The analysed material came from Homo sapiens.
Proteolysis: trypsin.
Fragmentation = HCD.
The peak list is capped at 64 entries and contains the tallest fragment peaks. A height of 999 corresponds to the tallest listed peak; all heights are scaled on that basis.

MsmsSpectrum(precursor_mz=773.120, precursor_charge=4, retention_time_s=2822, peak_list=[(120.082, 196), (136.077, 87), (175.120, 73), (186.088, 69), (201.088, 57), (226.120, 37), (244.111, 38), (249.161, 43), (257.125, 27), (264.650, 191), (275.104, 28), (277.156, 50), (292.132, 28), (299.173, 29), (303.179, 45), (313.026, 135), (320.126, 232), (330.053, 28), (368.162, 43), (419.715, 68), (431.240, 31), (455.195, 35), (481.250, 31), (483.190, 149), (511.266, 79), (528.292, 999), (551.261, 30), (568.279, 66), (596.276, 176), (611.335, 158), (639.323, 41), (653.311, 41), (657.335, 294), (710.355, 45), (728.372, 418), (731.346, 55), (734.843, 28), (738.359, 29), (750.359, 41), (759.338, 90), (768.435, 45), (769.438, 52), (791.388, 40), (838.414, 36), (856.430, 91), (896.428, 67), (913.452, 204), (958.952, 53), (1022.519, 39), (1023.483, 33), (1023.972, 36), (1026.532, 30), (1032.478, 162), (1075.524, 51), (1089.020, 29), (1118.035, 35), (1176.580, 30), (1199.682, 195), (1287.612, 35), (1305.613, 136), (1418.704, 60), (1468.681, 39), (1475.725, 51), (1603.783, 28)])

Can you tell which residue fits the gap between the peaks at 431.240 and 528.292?
With a residue mass of 97.053, proline (P) matches the gap of 97.052.

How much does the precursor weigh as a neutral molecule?
3088.451 Da, from (m/z − 1.00728) × 4.

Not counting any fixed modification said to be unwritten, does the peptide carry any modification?
No.

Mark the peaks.
175.120 → y1
303.179 → y2
431.240 → y3
528.292 → y4
264.650 → y4++
657.335 → y5
728.372 → y6
856.430 → y7
913.452 → y8
1026.532 → y9
320.126 → b3
483.190 → b4
596.276 → b5
759.338 → b6
1032.478 → b18++
1089.020 → b19++
511.266 → y4-NH3
639.323 → y5-H2O
710.355 → y6-H2O
838.414 → y7-H2O
419.715 → y7-H2O++
896.428 → y8-NH3
1022.519 → y18-H2O++
958.952 → b17-H2O++
1023.972 → b18-NH3++
292.132 → a3
455.195 → a4
568.279 → a5
731.346 → a6
186.088 → int. GQ
201.088 → int. AE
226.120 → int. PQ
249.161 → int. YL-CO
257.125 → int. QQ
277.156 → int. YL
299.173 → int. LGQ
368.162 → int. GFY
481.250 → int. GFYL
120.082 → Imm-F
136.077 → Imm-Y

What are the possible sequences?
DGFYLYPDGKTHNPDLTELGQAEPQQR (prob. 90%)